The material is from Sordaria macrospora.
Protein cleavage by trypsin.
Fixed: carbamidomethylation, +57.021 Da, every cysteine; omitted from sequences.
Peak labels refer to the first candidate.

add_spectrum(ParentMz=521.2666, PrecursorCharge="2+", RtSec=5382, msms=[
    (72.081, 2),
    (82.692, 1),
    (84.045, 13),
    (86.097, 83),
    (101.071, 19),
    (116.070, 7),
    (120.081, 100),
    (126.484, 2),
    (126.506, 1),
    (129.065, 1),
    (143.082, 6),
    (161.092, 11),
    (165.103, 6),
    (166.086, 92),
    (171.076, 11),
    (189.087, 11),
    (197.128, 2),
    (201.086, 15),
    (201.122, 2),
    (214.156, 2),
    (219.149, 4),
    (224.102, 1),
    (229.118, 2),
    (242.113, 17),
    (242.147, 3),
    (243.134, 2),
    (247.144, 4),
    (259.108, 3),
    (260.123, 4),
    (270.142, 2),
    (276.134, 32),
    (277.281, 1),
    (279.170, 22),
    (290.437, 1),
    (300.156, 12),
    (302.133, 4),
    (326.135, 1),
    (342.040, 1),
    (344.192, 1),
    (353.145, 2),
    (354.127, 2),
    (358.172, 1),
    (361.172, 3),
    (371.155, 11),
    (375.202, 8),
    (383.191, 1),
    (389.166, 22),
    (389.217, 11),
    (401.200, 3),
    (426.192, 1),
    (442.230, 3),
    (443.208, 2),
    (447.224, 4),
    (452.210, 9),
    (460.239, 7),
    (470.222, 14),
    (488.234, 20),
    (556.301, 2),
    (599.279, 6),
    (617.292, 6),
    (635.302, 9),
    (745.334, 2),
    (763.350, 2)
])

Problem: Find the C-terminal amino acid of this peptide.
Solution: F (phenylalanine).

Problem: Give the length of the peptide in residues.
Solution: The peptide is 9 residues long.

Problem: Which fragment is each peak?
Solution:
166.086,y1 +F
279.170,y2 +L
189.087,b2 +ST
260.123,b3 +A
389.166,b4 +E
488.234,b5 +V
635.302,b6 +F
389.217,y3-H2O
171.076,b2-H2O
242.113,b3-H2O
371.155,b4-H2O
470.222,b5-H2O
617.292,b6-H2O
161.092,a2
361.172,a4
460.239,a5
201.086,int(AE)
201.122,int(EV-CO)
214.156,int(QL-CO)
219.149,int(VF-CO)
229.118,int(EV)
242.147,int(QL)
247.144,int(VF)
276.134,int(FQ)
300.156,int(AEV)
302.133,int(TAE)
375.202,int(VFQ)
401.200,int(TAEV)
447.224,int(AEVF)
72.081,Imm-V
84.045,Imm-E-H2O
86.097,Imm-L/I
101.071,Imm-Q
120.081,Imm-F

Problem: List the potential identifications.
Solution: STAEVFQLF [0.99]

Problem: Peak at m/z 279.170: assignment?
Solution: Peak m/z 279.170 -> y2: the last 2 residues (LF), charge 1+.

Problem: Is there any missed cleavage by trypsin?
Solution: The peptide contains none.